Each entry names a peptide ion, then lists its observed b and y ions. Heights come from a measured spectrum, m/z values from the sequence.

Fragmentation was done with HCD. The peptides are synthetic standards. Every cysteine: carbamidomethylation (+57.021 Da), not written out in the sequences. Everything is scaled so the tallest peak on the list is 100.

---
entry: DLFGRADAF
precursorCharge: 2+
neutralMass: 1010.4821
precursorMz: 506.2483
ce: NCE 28
Mz: [166.0863,229.1183,237.1234,376.1867,388.1903,392.1928,423.7089,448.7349,579.2885,636.3100,660.3464,775.3734,783.3784,846.4105]
int: [28.0,33.0,8.0,3.0,2.0,23.0,2.0,2.0,2.0,40.0,2.0,11.0,100.0,22.0]
ann: ["y1","b2","y2","b3","b7++","y7++","b8++","y8++","y5","y6","b6","b7","y7","b8"]

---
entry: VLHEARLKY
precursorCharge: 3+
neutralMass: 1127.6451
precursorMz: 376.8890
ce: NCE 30
Mz: [182.0812,213.1598,310.1761,325.7029,350.2187,390.2242,458.7536,515.2957,579.3613,650.3984,779.4410,916.4999]
int: [8.0,4.0,3.0,3.0,3.0,4.0,100.0,13.0,2.0,21.0,38.0,1.0]
ann: ["y1","b2","y2","y5++","b3","y6++","y7++","y8++","y4","y5","y6","y7"]

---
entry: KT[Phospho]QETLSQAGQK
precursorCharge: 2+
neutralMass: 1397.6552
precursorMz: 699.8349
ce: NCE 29
Mz: [147.1128,310.1162,332.1928,403.2299,531.2885,618.3206,731.4046,781.3492,832.4523,961.4949,1089.5535,1124.4983,1252.5569,1270.5675]
int: [30.0,56.7,50.0,40.0,20.0,90.0,50.0,20.0,83.3,63.3,100.0,16.7,23.3,30.0]
ann: ["y1","b2","y3","y4","y5","y6","y7","b6","y8","y9","y10","b10","b11","y11"]